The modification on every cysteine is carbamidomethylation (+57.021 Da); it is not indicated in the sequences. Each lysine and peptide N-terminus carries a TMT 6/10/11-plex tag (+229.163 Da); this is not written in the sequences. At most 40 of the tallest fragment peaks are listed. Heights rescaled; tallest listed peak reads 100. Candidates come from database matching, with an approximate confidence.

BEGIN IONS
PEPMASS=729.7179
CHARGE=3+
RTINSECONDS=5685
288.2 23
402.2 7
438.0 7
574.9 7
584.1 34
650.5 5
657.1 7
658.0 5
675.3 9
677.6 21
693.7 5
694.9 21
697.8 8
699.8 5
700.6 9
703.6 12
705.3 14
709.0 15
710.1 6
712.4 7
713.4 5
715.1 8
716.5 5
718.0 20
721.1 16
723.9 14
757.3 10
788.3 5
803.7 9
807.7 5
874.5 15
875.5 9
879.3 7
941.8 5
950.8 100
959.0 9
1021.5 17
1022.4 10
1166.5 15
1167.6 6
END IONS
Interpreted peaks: 288.2 y2; 675.3 y6; 788.3 y7; 1166.5 y11; 584.1 y11++; 402.2 b5++; 874.5 b6; 1021.5 b7; 700.6 b11++; 757.3 b12++; 950.8 b16++; 574.9 y11-H2O++; 723.9 parent-H2O+++; 875.5 b6 M+1; 1022.4 b7 M+1; 1167.6 y11 M+1
Candidate: EPLYAAFPGSHLTNGDLR (highly likely, 90%)
Calculated mass: 2186.1323 Da; Mass error: -0.2 ppm; Explained intensity: 56%; Backbone bonds with an ion: 6 of 17; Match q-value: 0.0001; Source protein: SRC kinase signaling inhibitor 1 (Srcin1, Q9QWI6); Residues: 329-346; Precursor neutral mass: 2186.132 Da

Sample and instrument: The sample was taken from Mus musculus. The digestion used trypsin. Spectra were acquired by CID fragmentation. Fragment m/z values are accurate only to about 0.5.